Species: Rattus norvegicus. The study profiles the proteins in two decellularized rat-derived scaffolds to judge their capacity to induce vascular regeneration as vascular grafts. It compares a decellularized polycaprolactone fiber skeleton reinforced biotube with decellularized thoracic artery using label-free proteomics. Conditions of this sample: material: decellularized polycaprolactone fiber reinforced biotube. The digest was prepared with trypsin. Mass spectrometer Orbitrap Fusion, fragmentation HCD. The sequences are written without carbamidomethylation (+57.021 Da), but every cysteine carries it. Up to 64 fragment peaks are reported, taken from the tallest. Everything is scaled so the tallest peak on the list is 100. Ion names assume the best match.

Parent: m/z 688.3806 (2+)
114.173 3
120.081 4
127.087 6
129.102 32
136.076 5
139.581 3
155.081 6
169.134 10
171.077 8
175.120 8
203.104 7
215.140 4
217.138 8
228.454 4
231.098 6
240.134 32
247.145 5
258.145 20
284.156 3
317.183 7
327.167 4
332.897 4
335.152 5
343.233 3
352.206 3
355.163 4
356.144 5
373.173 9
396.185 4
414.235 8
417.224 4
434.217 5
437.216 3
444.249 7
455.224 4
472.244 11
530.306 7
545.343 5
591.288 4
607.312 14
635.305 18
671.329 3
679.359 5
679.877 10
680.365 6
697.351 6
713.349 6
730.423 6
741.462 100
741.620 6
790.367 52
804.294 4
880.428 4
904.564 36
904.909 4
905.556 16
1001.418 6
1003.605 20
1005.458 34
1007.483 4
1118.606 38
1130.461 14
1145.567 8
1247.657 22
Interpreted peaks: 175.12 [y1+]; 545.34 [y5+]; 741.46 [y7+]; 1003.61 [y9+]; 1118.61 [y10+]; 1247.66 [y11+]; 258.15 [b2+]; 373.17 [b3+]; 472.24 [b4+]; 635.31 [b5+]; 444.25 [y8-NH3++]; 240.13 [b2-H2O+]; 355.16 [b3-H2O+]; 356.14 [b3-NH3+]; 607.31 [a5+]; 679.88 [precursor-NH3++]; 136.08 [imm Y]
Best hit: KEDVYPVGTVLR - 99%
Chemical formula: C62H102N16O19
Theoretical neutral mass: 1374.7507 Da
Error: -3.0 ppm
Explained intensity: 45%
Bond coverage: 7 of 11
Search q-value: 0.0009
Source protein: C4b-binding protein alpha chain (C4bpa, Q63514)
Position in protein: 282-293
Organism: Rattus norvegicus
Measured neutral mass: 1374.747 Da
Order not fixed by the main ion series: P6-V7, G8-L11